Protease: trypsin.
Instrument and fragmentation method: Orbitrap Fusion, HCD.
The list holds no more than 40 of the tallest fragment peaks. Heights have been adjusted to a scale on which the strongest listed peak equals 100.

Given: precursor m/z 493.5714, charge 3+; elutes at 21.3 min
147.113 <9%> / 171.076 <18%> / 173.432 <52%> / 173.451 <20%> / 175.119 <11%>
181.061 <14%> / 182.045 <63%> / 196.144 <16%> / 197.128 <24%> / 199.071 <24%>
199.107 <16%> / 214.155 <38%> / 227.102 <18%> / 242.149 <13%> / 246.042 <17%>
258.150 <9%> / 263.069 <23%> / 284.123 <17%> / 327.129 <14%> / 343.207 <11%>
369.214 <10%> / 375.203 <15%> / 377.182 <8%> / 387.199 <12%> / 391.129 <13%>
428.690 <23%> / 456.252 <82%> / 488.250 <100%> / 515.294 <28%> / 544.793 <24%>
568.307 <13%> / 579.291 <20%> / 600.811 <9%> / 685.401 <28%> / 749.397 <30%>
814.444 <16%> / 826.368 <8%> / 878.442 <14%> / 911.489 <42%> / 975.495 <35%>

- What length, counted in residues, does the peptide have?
  12 amino acid residues.

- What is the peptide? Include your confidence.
  DM(ox)QIPEGIKM(ox)ER - 99%

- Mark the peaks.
  y1 = 175.119 | b2-64 = 199.071 | b2 = 263.069 | int(PEG) = 284.123 | b3-64 = 327.129 | y6(2+) = 375.203 | y3-64 = 387.199 | b3 = 391.129 | y8-64(2+) = 456.252 | y8(2+) = 488.250 | y4-64 = 515.294 | y9(2+) = 544.793 | y4 = 579.291 | y6-64 = 685.401 | y6 = 749.397 | y7-64 = 814.444 | y7 = 878.442 | y8-64 = 911.489 | y8 = 975.495